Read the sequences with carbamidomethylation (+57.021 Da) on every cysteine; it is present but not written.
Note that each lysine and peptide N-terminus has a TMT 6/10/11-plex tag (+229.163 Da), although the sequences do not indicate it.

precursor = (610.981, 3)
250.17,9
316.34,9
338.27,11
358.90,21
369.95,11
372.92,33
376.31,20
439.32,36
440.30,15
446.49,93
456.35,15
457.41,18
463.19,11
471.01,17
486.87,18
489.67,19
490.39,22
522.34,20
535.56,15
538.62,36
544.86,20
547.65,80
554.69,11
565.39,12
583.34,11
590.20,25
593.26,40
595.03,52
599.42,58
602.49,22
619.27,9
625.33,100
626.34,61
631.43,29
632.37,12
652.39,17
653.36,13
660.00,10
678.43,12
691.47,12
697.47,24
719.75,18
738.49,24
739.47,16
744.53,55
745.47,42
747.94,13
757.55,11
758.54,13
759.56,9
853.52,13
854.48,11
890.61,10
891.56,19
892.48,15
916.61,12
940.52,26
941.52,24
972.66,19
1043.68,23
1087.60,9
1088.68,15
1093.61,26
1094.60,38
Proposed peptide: LCQIFSDLN[Deamidated]ATYR
Est. probability: 90%
Mods: deamidation on N9 | Molecular formula: C78[13C]4H128N19[15N]O25S | Share of listed intensity explained: 45% | Cleavages seen: 8 of 12 | Source protein: U2 snRNP-associated SURP motif-containing protein (U2SURP, O15042) | Measured neutral mass: 1829.921 Da
Annotation:
625.33  y5
446.49  b5²⁺
547.65  b7²⁺
744.53  b4
595.03  b8-H2O²⁺
538.62  b7-H2O²⁺
439.32  y3
372.92  b4²⁺
631.43  b3
940.52  y8
1093.61  b7
738.49  y6
891.56  b5
471.01  y8²⁺
652.39  b9-H2O²⁺
853.52  y7
632.37  b3 isotope
369.95  y6²⁺
338.27  y2
1087.60  y9

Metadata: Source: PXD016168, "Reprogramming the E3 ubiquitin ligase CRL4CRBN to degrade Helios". The specimen is from Homo sapiens. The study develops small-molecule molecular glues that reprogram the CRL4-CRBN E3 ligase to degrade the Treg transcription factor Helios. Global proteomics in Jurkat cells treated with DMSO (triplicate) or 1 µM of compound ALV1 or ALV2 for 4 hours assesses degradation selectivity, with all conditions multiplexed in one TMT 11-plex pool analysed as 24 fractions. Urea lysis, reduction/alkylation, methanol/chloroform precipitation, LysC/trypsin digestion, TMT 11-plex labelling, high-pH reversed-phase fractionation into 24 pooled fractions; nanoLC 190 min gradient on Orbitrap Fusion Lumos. Digestion was done with trypsin. The fragmentation method was CID, and the measurements were made on Orbitrap Fusion Lumos. Fragment m/z values are accurate only to about 0.5.